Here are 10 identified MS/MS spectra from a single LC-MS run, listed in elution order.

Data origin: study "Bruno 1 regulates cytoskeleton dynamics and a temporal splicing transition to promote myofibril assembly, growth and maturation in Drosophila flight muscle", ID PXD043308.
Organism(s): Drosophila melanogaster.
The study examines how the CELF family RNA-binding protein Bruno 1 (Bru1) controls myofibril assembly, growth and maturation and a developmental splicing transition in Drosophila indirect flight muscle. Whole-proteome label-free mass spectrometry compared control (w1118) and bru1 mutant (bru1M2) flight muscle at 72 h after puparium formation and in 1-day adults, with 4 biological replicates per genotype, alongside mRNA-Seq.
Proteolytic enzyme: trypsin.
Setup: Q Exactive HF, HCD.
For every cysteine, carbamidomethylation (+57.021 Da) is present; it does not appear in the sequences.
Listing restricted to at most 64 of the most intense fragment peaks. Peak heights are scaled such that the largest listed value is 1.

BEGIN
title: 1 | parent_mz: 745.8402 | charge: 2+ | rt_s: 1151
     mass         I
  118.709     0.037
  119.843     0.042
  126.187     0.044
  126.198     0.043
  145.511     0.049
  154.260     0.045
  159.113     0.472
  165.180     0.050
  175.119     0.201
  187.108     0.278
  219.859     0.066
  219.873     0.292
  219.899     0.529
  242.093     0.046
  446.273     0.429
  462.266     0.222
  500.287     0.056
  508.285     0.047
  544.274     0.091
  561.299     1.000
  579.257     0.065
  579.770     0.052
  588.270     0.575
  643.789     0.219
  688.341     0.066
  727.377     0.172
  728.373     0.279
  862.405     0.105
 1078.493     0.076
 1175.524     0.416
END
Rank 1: SVEPSESSHTTSSR
Est. probability: 0.90
Alternative assignments: none in contention
Formula: C58H95N19O27
Labelled peaks: 159.113 (a2+) | 175.119 (y1+) | 187.108 (b2+) | 588.270 (y11++) | 643.789 (y12-H2O++) | 688.341 (y6+) | 862.405 (y8+) | 1175.524 (y11+)

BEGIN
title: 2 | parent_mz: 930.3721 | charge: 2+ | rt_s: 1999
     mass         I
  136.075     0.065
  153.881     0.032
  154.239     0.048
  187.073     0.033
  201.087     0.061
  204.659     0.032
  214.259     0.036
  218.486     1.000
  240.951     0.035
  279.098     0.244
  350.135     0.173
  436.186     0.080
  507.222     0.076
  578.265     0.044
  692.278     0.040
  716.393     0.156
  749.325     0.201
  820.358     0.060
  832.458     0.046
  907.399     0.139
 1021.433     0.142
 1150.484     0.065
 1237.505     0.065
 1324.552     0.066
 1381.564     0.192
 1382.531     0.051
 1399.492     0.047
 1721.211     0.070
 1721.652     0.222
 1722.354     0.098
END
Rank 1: YDAEGSSENSAGNAACEK
Est. probability: 0.99
Alternative assignments: none in contention
Formula: C72H110N22O34S
Organism: Drosophila melanogaster
Labelled peaks: 136.075 (Imm-Y) | 187.073 (internal DA) | 201.087 (internal AE) | 279.098 (b2+) | 350.135 (b3+) | 436.186 (y3+) | 507.222 (y4+) | 578.265 (y5+) | 749.325 (y7+) | 820.358 (y8+) | 907.399 (y9+) | 1021.433 (y10+) | 1150.484 (y11+) | 1237.505 (y12+) | 1324.552 (y13+) | 1381.564 (y14+)

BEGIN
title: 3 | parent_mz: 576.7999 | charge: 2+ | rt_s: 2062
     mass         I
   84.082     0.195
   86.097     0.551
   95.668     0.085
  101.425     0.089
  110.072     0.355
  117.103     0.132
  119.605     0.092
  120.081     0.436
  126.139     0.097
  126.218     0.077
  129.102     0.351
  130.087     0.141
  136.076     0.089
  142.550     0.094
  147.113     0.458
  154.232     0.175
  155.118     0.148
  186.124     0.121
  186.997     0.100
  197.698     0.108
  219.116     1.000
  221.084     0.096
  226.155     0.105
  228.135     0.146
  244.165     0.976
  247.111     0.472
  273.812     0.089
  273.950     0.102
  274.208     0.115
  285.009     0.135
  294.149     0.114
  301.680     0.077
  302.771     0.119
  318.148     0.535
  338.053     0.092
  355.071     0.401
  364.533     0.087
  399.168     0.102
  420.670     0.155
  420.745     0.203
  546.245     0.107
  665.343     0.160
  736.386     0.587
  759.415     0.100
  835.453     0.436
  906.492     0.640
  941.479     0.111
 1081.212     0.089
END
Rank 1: M[+15.9949]VAVASSSGSLK
Est. probability: 0.90
Alternative assignments: none in contention
Formula: C47H85N13O18S
Organism: Drosophila melanogaster
Labelled peaks: 84.082 (Imm-K-NH3) | 86.097 (Imm-L/I) | 129.102 (y1-H2O+) | 130.087 (y1-NH3+) | 147.113 (y1+) | 219.116 (a2+) | 247.111 (b2+) | 318.148 (b3+) | 665.343 (y7+) | 736.386 (y8+) | 835.453 (y9+) | 906.492 (y10+)

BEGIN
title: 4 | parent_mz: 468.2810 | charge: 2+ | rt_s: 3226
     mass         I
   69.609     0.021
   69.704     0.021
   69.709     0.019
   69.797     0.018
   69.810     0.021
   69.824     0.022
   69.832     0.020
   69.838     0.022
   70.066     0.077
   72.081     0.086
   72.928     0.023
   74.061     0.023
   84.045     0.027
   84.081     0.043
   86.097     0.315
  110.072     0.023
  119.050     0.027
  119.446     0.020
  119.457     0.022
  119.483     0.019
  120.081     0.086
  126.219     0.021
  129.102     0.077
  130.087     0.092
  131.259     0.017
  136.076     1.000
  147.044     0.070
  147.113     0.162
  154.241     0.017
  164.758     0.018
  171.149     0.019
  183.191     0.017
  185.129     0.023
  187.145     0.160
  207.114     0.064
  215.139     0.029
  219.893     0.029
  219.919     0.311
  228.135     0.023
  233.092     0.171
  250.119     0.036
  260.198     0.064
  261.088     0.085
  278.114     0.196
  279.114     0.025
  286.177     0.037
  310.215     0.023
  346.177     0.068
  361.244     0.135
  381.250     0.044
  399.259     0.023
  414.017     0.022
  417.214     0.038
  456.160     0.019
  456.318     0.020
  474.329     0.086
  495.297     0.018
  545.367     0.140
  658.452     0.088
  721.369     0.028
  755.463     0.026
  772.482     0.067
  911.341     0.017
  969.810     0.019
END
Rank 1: YNLALTIK
Est. probability: 0.99
Alternative assignments: none in contention
Formula: C44H74N10O12
Organism: Drosophila melanogaster
Labelled peaks: 74.061 (Imm-T) | 84.081 (Imm-K-NH3) | 86.097 (Imm-L/I) | 129.102 (y1-H2O+) | 130.087 (y1-NH3+) | 136.076 (Imm-Y) | 147.113 (y1+) | 185.129 (internal LA) | 187.145 (internal LT-CO) | 215.139 (internal LT) | 228.135 (internal NL) | 250.119 (a2+) | 260.198 (y2+) | 261.088 (b2-NH3+) | 278.114 (b2+) | 286.177 (internal ALT) | 361.244 (y3+) | 399.259 (internal LALT) | 456.318 (y4-H2O+) | 474.329 (y4+) | 545.367 (y5+) | 658.452 (y6+) | 755.463 (y7-NH3+)

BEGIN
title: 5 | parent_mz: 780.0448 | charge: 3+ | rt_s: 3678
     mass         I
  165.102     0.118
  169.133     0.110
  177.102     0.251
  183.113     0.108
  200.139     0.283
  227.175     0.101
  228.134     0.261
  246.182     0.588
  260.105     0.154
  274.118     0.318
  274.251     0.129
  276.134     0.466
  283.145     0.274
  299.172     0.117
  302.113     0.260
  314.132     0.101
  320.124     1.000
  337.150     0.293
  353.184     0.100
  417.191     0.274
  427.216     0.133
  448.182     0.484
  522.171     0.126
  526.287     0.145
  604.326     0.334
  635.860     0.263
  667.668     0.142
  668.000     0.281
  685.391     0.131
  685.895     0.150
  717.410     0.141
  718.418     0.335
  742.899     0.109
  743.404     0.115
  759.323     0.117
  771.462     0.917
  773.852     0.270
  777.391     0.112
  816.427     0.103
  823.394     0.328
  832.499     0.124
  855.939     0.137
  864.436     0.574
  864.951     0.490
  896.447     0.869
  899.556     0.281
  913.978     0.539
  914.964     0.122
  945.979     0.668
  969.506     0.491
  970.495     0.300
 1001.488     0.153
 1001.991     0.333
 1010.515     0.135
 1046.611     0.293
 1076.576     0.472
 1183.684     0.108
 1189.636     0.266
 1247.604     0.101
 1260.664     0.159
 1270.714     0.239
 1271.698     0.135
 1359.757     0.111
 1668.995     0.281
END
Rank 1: DGFQVCM[+15.9949]DVSHFKPSELVVK
Est. probability: 0.99
Alternative assignments: none in contention
Formula: C103H160N26O32S2
Organism: Drosophila melanogaster
Labelled peaks: 246.182 (y2+) | 302.113 (b3-H2O+) | 314.132 (internal PSE) | 320.124 (b3+) | 427.216 (internal PSEL) | 448.182 (b4+) | 522.171 (internal VCM[+15.9949]D) | 526.287 (internal PSELV) | 635.860 (y11++) | 685.391 (y12++) | 685.895 (y12++ M+1) | 771.462 (y7+) | 816.427 (y14++) | 896.447 (y15++) | 899.556 (y8+) | 913.978 (y16-CH4SO++) | 945.979 (y16++) | 1001.488 (y17-NH3++) | 1001.991 (y17-NH3++ M+1) | 1183.684 (y10+) | 1270.714 (y11+)

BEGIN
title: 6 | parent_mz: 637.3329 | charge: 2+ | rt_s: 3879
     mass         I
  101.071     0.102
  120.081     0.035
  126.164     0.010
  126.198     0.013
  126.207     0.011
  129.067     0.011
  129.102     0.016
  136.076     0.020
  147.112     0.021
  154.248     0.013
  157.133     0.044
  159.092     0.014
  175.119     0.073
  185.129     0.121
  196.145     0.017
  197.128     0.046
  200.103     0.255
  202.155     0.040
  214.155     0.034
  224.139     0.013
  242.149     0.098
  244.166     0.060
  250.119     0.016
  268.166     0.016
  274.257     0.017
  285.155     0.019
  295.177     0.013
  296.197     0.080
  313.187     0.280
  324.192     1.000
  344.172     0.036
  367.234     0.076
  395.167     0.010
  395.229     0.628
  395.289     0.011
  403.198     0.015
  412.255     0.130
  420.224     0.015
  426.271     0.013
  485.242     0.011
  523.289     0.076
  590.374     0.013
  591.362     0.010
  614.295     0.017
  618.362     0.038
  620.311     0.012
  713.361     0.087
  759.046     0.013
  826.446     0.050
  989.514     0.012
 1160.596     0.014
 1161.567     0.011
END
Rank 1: IGNYIVEYFR
Est. probability: 0.90
Alternative assignments: none in contention
Formula: C61H88N14O16
Organism: Drosophila melanogaster
Labelled peaks: 120.081 (Imm-F) | 136.076 (Imm-Y) | 175.119 (y1+) | 285.155 (b3+) | 614.295 (y4+) | 713.361 (y5+) | 826.446 (y6+) | 989.514 (y7+)

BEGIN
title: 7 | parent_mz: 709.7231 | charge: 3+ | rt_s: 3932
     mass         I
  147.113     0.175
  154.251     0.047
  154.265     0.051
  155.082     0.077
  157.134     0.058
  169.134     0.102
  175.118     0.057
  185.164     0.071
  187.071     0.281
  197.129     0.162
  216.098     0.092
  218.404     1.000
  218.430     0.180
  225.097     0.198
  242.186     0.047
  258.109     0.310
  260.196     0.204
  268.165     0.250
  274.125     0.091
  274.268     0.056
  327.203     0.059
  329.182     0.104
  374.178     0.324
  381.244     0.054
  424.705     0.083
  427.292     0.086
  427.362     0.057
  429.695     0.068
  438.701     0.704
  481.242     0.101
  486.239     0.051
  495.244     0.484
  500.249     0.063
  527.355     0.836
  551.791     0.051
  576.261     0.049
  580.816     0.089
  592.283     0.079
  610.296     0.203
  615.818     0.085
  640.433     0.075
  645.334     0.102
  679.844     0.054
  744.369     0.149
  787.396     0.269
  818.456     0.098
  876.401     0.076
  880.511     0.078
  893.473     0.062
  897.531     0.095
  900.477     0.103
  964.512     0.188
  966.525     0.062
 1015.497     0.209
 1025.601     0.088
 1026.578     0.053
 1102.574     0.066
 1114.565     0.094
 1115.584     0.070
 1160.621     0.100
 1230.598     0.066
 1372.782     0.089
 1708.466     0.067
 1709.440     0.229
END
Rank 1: HSGQSLHELLQQEIPGILK
Est. probability: 0.99
Alternative assignments: none in contention
Formula: C94H155N27O29
Organism: Drosophila melanogaster
Labelled peaks: 147.113 (y1+) | 155.082 (internal PG) | 216.098 (internal QS) | 225.097 (b2+) | 242.186 (y2-H2O+) | 258.109 (internal QE) | 260.196 (y2+) | 268.165 (internal IPG) | 329.182 (internal QSL) | 374.178 (b7++) | 429.695 (b8-H2O++) | 438.701 (b8++) | 486.239 (b9-H2O++) | 495.244 (b9++) | 527.355 (y5+) | 551.791 (b10++) | 592.283 (b6-H2O+) | 610.296 (b6+) | 615.818 (b11++) | 640.433 (y6+) | 679.844 (b12++) | 744.369 (b13++) | 876.401 (b8+) | 880.511 (y8-NH3+) | 897.531 (y8+) | 1025.601 (y9+) | 1102.574 (b10+)

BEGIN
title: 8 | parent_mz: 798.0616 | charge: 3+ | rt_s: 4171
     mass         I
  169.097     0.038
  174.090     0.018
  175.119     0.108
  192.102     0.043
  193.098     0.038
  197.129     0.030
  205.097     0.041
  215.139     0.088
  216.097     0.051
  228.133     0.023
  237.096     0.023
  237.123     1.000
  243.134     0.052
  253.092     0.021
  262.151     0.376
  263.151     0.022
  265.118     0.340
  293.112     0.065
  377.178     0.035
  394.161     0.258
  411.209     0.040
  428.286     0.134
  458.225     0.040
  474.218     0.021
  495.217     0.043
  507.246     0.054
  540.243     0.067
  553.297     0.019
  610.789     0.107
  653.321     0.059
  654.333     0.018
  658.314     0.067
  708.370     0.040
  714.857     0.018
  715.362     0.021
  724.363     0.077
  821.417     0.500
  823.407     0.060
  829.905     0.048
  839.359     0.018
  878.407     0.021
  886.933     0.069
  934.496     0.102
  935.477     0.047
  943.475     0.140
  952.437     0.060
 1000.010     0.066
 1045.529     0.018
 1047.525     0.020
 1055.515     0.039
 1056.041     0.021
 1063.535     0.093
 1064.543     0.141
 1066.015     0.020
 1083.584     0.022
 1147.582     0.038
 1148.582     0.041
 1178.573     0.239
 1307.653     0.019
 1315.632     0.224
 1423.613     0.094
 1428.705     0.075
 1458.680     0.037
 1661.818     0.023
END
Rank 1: TYEILNTELHDELPALYDSR
Est. probability: 0.99
Alternative assignments: none in contention
Formula: C106H162N26O37
Organism: Drosophila melanogaster
Labelled peaks: 169.097 (internal PA) | 175.119 (y1+) | 215.139 (internal EI-CO) | 216.097 (internal NT) | 228.133 (internal LN) | 237.123 (a2+) | 243.134 (internal EI) | 253.092 (internal HD) | 262.151 (y2+) | 265.118 (b2+) | 293.112 (internal YE) | 377.178 (y3+) | 394.161 (b3+) | 411.209 (y7++) | 458.225 (internal LNTE) | 495.217 (internal ELHD) | 507.246 (b4+) | 540.243 (y4+) | 653.321 (y5+) | 658.314 (y11++) | 714.857 (y12++) | 715.362 (y12++ M+1) | 724.363 (y6+) | 821.417 (y7+) | 829.905 (y14++) | 878.407 (y15-NH3++) | 886.933 (y15++) | 934.496 (y8+) | 943.475 (y16++) | 1000.010 (y17++) | 1045.529 (y9-H2O+) | 1055.515 (y18-H2O++) | 1063.535 (y9+) | 1064.543 (y18++) | 1066.015 (b18++) | 1178.573 (y10+) | 1315.632 (y11+) | 1428.705 (y12+) | 1458.680 (b12+)

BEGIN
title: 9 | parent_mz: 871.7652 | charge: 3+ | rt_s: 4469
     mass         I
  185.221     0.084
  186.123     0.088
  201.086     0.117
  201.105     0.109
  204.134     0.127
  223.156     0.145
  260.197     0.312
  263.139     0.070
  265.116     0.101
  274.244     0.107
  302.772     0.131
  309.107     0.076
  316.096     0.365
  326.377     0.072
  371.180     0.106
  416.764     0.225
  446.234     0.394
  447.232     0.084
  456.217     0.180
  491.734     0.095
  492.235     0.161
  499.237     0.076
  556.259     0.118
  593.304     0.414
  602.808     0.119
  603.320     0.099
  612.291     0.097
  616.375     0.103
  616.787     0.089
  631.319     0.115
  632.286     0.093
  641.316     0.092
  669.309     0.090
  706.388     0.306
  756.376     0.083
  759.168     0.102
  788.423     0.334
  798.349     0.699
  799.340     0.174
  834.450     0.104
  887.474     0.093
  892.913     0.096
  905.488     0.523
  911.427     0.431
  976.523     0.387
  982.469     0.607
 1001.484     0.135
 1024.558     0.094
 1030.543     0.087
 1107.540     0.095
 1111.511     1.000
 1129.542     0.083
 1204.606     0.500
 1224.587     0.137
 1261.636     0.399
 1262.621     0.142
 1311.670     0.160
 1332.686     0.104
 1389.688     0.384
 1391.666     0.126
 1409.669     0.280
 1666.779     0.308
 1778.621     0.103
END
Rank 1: HITEMGELAEIGAGPMAAQIFGNAGK
Est. probability: 0.99
Alternative assignments: none in contention
Formula: C113H181N31O36S2
Organism: Drosophila melanogaster
Labelled peaks: 186.123 (y2-H2O+) | 201.086 (internal AE) | 204.134 (y2+) | 223.156 (a2+) | 446.234 (y5+) | 456.217 (b8++) | 491.734 (b9++) | 499.237 (internal PMAAQ) | 556.259 (b10++) | 593.304 (y6+) | 602.808 (y12++) | 612.291 (b5+) | 631.319 (y13++) | 641.316 (b12++) | 669.309 (b6+) | 706.388 (y7+) | 798.349 (b7+) | 834.450 (y8+) | 905.488 (y9+) | 911.427 (b8+) | 976.523 (y10+) | 982.469 (b9+) | 1107.540 (y11+) | 1111.511 (b10+) | 1204.606 (y12+) | 1224.587 (b11+) | 1261.636 (y13+) | 1332.686 (y14+) | 1389.688 (y15+) | 1391.666 (b14-H2O+) | 1409.669 (b14+)

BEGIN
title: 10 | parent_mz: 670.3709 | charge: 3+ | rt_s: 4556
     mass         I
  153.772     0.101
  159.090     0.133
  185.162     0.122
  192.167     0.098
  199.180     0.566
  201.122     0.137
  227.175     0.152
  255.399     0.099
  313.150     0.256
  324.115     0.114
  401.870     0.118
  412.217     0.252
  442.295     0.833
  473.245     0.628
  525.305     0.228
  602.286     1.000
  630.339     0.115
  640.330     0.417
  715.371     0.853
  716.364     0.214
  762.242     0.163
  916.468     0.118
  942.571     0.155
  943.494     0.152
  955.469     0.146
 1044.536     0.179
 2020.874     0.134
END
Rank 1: ILPSQVLDVTDIIENSPR
Est. probability: 0.90
Alternative assignments: none in contention
Formula: C88H149N23O30
Organism: Drosophila melanogaster
Labelled peaks: 199.180 (a2+) | 201.122 (internal VT) | 227.175 (b2+) | 313.150 (internal PSQ) | 412.217 (internal PSQV) | 473.245 (y4+) | 525.305 (internal PSQVL) | 602.286 (y5+) | 640.330 (internal PSQVLD) | 715.371 (y6+) | 943.494 (y8+) | 1044.536 (y9+)